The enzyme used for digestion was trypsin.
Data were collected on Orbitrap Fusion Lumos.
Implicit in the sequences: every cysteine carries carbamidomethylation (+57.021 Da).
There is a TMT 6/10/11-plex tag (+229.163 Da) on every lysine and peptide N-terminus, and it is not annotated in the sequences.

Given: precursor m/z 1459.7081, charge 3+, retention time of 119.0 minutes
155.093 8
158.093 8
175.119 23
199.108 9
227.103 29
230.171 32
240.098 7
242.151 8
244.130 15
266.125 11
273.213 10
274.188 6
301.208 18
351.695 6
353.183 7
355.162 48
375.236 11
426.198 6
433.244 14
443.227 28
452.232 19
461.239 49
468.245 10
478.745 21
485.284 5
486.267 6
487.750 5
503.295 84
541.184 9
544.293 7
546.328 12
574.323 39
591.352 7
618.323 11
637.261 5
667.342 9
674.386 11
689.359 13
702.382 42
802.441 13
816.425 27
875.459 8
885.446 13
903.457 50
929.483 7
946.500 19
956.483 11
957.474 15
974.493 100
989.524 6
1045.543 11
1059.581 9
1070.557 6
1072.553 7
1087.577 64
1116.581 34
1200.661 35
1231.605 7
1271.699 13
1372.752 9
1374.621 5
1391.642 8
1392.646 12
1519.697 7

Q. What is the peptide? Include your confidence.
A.
1. ACLQNSAIIATPEQLQAAYEDGFHQCDAGWLADQTVR | very high

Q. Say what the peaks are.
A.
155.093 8 unknown
158.093 8 y1-NH3
175.119 23 y1
199.108 9 TP internal
227.103 29 PE internal
230.171 32 tag ion
240.098 7 unknown
242.151 8 LQ internal
244.130 15 unknown
266.125 11 HQ internal
273.213 10 a1
274.188 6 y2
301.208 18 b1
351.695 6 unknown
353.183 7 unknown
355.162 48 PEQ internal
375.236 11 y3
426.198 6 unknown
433.244 14 a2
443.227 28 b2-H2O
452.232 19 unknown
461.239 49 b2
468.245 10 PEQL internal
478.745 21 unknown
485.284 5 y4-H2O
486.267 6 y4-NH3
487.750 5 unknown
503.295 84 y4
541.184 9 HQCD internal
544.293 7 unknown
546.328 12 a3
574.323 39 b3
591.352 7 unknown
618.323 11 y5
637.261 5 unknown
667.342 9 PEQLQA internal
674.386 11 a4
689.359 13 y6
702.382 42 b4
802.441 13 y7
816.425 27 b5
875.459 8 a6
885.446 13 b6-H2O
903.457 50 b6
929.483 7 unknown
946.500 19 a7
956.483 11 b7-H2O
957.474 15 b7-NH3
974.493 100 b7
989.524 6 unknown
1045.543 11 y9
1059.581 9 a8
1070.557 6 b8-NH3
1072.553 7 unknown
1087.577 64 b8
1116.581 34 y10
1200.661 35 b9
1231.605 7 y11
1271.699 13 b10
1372.752 9 b11
1374.621 5 y12-NH3
1391.642 8 y12
1392.646 12 y12 M+1
1519.697 7 y13

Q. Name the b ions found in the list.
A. b1, b2, b3, b4, b5, b6, b7, b8, b9, b10 and b11.

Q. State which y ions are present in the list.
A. y1, y2, y3, y4, y5, y6, y7, y9, y10, y11, y12 and y13.

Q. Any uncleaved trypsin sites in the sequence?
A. No missed sites.